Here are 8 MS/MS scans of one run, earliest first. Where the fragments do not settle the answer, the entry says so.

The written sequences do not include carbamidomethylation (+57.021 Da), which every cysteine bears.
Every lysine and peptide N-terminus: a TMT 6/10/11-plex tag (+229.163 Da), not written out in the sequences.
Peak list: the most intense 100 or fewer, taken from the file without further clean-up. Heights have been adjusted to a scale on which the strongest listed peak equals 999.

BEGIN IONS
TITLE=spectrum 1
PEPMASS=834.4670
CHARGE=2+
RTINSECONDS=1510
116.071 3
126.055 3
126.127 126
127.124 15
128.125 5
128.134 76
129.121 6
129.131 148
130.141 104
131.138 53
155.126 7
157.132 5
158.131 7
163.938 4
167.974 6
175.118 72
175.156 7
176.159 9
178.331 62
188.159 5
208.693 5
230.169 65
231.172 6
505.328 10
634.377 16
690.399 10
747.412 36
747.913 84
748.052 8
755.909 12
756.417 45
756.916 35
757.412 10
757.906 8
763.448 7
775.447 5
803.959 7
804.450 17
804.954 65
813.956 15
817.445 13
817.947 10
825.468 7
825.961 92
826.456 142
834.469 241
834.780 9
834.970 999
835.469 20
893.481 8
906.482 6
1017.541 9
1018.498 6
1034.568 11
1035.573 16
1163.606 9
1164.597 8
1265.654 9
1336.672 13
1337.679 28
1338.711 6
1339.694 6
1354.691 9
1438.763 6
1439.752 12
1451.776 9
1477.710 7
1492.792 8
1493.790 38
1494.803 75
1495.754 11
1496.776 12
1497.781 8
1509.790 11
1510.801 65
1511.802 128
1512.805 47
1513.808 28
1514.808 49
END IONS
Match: none found

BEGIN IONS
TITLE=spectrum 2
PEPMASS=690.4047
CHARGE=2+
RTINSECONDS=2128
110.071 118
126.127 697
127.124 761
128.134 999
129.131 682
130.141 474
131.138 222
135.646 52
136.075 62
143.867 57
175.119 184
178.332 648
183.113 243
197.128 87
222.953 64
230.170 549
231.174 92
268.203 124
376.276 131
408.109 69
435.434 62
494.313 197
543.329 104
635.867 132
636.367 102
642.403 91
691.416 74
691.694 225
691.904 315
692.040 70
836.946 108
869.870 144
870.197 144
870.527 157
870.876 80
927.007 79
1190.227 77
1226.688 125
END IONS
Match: unassigned

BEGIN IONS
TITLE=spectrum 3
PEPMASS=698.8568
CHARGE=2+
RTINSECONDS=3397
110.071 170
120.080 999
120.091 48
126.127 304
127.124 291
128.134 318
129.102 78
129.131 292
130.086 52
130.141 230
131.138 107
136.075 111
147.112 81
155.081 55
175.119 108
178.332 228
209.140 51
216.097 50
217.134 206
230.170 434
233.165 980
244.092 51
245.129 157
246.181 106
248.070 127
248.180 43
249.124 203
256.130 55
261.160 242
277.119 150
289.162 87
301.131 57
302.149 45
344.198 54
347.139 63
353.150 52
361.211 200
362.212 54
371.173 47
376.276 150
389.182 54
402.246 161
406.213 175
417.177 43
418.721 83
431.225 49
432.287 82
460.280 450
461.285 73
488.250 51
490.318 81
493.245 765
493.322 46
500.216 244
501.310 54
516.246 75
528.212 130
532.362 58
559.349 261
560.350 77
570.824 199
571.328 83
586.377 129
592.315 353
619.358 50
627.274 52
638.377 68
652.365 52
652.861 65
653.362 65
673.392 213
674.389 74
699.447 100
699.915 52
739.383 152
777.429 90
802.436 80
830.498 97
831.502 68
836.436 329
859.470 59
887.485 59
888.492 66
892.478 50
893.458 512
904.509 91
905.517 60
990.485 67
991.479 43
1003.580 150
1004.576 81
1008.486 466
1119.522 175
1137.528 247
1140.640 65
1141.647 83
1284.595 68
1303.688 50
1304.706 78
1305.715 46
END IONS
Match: none found

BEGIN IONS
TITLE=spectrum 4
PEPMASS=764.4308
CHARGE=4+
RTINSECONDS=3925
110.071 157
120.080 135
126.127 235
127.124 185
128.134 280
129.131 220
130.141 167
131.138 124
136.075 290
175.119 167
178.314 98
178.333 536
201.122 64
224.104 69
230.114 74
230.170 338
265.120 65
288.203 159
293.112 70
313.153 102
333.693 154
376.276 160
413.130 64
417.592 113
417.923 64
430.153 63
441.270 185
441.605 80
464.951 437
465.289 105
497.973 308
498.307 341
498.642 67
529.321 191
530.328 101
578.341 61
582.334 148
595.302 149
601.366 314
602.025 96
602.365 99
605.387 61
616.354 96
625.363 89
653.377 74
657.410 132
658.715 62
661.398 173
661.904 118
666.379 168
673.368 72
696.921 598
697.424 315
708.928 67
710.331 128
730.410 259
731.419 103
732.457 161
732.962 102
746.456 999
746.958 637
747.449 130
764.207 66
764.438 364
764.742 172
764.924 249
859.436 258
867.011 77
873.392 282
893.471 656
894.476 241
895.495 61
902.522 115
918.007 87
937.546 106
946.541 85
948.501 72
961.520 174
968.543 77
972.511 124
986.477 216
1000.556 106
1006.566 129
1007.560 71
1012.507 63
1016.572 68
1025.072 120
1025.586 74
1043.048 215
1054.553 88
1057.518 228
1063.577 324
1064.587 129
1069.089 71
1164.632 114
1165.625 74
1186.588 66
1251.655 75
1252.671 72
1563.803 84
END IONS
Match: no confident match

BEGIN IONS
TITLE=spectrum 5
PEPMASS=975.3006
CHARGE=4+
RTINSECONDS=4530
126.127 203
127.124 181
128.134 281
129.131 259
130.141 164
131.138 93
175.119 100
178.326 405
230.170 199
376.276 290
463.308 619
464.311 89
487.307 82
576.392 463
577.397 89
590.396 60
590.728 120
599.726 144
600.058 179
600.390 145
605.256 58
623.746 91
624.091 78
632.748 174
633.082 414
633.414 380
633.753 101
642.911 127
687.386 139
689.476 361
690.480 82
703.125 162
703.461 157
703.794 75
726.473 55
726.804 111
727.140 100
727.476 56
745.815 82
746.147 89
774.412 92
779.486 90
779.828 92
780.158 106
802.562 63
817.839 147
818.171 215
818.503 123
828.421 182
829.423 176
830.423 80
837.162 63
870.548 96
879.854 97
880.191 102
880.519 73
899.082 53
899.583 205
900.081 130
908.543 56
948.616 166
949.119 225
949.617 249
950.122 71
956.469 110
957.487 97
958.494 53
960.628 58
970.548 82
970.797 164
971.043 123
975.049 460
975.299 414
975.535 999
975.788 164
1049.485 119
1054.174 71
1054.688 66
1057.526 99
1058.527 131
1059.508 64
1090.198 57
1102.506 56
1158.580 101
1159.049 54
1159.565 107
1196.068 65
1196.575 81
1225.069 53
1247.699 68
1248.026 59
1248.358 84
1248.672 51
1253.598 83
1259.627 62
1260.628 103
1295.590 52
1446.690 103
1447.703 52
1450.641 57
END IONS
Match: none found

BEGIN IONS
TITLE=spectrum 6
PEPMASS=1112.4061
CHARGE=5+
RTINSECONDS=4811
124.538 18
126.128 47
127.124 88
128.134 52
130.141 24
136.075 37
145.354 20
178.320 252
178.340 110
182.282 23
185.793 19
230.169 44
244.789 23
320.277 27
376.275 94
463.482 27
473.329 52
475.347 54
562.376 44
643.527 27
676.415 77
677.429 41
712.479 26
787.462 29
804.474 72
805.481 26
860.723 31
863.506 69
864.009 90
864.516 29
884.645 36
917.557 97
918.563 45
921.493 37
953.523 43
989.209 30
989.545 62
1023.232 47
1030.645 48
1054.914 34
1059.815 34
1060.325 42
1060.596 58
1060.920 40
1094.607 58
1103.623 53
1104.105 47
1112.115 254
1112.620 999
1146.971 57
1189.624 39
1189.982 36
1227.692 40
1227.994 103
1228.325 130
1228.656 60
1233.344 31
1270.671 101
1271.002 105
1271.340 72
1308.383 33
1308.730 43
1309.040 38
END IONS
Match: no peptide assigned

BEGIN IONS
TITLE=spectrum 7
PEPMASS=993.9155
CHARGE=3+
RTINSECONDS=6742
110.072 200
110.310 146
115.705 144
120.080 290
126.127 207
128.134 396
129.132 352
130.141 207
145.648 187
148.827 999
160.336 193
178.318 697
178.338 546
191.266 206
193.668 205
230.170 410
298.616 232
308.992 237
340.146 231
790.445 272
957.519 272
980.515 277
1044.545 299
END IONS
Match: no peptide assigned

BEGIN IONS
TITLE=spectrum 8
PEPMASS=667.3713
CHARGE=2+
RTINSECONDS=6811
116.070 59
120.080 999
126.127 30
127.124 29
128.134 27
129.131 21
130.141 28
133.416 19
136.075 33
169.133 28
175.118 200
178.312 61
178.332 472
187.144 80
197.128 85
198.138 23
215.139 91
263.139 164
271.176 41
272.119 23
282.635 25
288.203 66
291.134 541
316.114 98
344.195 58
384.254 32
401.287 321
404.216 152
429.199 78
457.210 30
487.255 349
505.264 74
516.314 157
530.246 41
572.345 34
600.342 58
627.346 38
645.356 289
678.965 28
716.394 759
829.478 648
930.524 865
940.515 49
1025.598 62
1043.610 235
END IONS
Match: no reliable match

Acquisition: The origin of the sample is Homo sapiens. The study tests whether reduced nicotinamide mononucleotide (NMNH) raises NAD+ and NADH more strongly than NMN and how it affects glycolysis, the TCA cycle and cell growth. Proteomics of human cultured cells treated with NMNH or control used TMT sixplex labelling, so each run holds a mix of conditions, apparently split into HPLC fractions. Conditions of this sample: material: cultured cells. Proteolysis: trypsin. The fragmentation method was HCD, and the measurements were made on Orbitrap Fusion Lumos.